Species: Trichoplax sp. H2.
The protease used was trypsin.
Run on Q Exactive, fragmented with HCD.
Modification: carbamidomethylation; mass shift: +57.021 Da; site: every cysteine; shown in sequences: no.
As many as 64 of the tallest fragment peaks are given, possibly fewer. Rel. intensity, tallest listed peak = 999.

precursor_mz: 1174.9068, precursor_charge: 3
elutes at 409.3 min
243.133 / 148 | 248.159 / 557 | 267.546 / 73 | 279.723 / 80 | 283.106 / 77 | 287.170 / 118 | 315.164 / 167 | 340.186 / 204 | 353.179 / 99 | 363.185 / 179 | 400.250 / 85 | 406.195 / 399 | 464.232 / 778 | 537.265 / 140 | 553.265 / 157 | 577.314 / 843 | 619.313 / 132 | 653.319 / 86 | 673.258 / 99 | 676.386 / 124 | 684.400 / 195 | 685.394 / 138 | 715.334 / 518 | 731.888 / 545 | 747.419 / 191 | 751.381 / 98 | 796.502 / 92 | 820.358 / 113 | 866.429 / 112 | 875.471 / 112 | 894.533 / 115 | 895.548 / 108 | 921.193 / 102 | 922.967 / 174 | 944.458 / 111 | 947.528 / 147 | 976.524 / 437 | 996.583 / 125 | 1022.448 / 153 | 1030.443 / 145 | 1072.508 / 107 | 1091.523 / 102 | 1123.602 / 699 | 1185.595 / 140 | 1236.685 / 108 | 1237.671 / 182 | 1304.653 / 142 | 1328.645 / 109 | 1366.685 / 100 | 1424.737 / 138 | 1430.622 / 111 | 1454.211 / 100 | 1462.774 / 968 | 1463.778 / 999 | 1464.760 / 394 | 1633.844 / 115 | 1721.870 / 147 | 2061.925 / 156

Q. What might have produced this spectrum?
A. ITGKPTTDEEIEDMLESGNPEIFTQAVITDTK 99%

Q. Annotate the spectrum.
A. 243.133: internal EI, 248.159: y2, 287.170: internal TGK, 340.186: internal PEI, 363.185: y3, 400.250: b4, 464.232: y4, 577.314: y5, 676.386: y6, 715.334: b13++, 731.888: y13++, 747.419: y7, 875.471: y8, 976.524: y9, 1022.448: b19-NH3++, 1072.508: b10, 1123.602: y10, 1185.595: b11, 1236.685: y11, 1462.774: y13, 1463.778: y13 M+1, 1633.844: y15

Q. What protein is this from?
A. Syntaxin 1.1 (TRIADDRAFT_66399, B3S4L6, Trichoplax adhaerens), residues 161 to 192.